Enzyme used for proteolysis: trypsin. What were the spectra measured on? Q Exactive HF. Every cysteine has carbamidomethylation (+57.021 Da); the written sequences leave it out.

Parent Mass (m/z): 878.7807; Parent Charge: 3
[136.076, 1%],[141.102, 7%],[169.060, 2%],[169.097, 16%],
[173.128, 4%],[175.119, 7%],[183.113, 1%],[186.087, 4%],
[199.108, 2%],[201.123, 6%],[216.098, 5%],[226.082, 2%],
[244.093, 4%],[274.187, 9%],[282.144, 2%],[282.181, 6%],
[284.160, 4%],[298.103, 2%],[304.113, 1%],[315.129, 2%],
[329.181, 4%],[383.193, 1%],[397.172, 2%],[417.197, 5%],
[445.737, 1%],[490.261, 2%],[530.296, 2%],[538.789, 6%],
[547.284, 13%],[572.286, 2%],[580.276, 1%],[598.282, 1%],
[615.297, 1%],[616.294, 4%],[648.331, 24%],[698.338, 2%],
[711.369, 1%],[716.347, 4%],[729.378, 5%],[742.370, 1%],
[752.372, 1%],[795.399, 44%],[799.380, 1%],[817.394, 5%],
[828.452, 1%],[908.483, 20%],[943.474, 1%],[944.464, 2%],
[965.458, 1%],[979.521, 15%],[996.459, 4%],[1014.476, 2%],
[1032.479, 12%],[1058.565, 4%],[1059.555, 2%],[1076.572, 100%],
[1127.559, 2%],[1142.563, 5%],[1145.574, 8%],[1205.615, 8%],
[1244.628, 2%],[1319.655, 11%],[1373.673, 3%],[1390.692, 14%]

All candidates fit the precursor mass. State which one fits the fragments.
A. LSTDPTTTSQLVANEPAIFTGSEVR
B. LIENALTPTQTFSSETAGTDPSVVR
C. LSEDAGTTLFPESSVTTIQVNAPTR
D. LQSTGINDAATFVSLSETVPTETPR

The answer is A. Matched b and y ions per candidate: 21 for A, 2 for B, 2 for C and 2 for D.

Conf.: confident
Peaks accounted for: internal PA-CO (141.102), internal PA (169.097), a2 (173.128), y1 (175.119), b2-H2O (183.113), internal AN (186.087), internal PT (199.108), b2 (201.123), internal SQ (216.098), internal NE-H2O (226.082), internal NE (244.093), y2 (274.187), internal PAI (282.181), b3-H2O (284.160), internal STD (304.113), internal ANE (315.129), internal SQL (329.181), b4 (417.197), y8-H2O++ (445.737), y4 (490.261), internal PAIFT (530.296), y10++ (538.789), y5 (547.284), b6 (615.297), internal PTTTSQ (616.294), y6 (648.331), b7-H2O (698.338), b7 (716.347), y7 (795.399), b8-H2O (799.380), b8 (817.394), y8 (908.483), y9 (979.521), b10-H2O (1014.476), b10 (1032.479), y10-H2O (1058.565), y10-NH3 (1059.555), y10 (1076.572), b11-H2O (1127.559), b11 (1145.574), y11 (1205.615), b12 (1244.628), y12 (1319.655), y13-NH3 (1373.673), y13 (1390.692)